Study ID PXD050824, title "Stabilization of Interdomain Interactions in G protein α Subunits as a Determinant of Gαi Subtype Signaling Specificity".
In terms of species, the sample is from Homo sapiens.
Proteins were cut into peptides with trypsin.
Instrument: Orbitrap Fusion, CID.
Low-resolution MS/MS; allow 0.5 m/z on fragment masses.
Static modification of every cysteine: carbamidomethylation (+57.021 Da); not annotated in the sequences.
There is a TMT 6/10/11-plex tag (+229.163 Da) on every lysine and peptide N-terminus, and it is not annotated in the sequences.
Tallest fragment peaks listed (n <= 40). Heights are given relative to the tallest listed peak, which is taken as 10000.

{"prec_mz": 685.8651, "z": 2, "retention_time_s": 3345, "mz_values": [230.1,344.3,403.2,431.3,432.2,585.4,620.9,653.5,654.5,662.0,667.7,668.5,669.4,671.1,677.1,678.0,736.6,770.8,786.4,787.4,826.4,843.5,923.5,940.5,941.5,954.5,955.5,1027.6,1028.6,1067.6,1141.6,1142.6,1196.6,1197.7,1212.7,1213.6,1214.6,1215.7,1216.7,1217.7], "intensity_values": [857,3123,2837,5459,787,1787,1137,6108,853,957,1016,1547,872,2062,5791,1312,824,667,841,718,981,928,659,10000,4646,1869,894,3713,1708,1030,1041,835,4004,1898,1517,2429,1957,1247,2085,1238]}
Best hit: NSPGPGSQIER
How sure: 99%
Competing matches: none found
Modified residues: only the fixed ones
Molecular formula: C54[13C]4H96N17[15N]O20
Intensity explained: 63%
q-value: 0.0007
Source protein: Disintegrin and metalloproteinase domain-containing protein 19 (ADAM19, Q9H013)
Protein positions: 817-827
Measured neutral mass: 1369.716 Da
Ion assignments:
y7 786.4
y8 843.5
y9 940.5
y10 1027.6
b1 344.3
b2 431.3
b4 585.4
b7 826.4
b8 954.5
b9 1067.6
b10 1196.6
y9-NH3 923.5
a2 403.2
prec-H2O(2+) 677.1
b2 M+1 432.2
y9 M+1 941.5
b8 M+1 955.5
y10 M+1 1028.6
b10 M+1 1197.7